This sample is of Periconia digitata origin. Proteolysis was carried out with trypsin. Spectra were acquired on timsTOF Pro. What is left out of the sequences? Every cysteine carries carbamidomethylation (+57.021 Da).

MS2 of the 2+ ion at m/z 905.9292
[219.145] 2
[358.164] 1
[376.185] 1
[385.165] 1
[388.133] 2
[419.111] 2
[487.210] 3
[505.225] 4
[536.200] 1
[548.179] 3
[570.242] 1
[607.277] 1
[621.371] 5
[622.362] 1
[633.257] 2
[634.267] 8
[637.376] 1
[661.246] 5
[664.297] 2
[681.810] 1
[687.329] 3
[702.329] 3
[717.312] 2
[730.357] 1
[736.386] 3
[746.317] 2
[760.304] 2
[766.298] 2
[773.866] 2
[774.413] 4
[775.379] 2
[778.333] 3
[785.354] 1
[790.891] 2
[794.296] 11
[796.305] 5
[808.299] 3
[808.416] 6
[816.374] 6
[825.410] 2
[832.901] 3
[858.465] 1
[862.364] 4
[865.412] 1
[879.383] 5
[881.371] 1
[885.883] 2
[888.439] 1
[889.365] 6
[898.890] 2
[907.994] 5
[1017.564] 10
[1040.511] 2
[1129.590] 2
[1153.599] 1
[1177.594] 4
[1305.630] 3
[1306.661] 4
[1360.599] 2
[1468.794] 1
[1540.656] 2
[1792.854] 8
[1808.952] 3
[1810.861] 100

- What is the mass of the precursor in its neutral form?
  (m/z − 1.00728) × 2 = 1809.844 Da.

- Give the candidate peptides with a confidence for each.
  FVEEECIPADAVYLR
Reliability: 0.99

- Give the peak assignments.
  219.145 is a2, 376.185 is b3, 388.133 is internal-EEE, 487.210 is b4-H2O, 505.225 is b4, 621.371 is y5, 634.267 is b5, 736.386 is y6, 766.298 is a6, 794.296 is b6, 889.365 is b7-H2O, 1017.564 is y9, 1177.594 is y10, 1360.599 is b12, 1810.861 is precursor

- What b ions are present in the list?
  b3, b4, b5, b6 and b12.